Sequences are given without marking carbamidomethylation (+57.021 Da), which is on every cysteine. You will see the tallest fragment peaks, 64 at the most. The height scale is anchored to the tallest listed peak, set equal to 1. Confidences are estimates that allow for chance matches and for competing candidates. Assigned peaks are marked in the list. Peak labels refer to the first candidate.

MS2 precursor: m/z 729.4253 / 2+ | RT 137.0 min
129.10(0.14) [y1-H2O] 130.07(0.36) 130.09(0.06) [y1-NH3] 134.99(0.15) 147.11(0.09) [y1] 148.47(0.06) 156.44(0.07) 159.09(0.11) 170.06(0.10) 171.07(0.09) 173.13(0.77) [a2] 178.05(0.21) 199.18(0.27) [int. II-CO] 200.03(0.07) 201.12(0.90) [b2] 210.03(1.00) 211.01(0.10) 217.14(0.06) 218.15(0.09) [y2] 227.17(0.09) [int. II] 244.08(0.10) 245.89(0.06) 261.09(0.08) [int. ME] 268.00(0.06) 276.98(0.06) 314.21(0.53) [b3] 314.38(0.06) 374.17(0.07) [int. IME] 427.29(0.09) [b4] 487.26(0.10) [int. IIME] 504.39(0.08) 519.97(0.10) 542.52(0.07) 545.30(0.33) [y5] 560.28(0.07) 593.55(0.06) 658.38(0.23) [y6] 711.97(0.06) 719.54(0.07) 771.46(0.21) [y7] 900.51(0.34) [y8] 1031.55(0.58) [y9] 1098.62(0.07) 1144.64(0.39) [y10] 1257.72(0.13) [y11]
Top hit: TVIIMELINNVAK
Conf.: 99%
Elemental formula: C65H116N16O19S; Precursor error: +2.5 ppm; Share of listed intensity explained: 62%; Bonds covered: 9 of 12; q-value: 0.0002; Observed mass: 1456.836 Da; Order not fixed by the main ion series: T1-V2, N9-V11

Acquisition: Species in the dataset: Leishmania tarentolae and Trypanosoma cruzi cruzi. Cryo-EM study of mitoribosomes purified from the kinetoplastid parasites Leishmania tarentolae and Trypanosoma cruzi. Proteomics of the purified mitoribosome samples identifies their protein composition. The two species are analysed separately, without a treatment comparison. Digestion protease: trypsin. Data acquired on Q Exactive.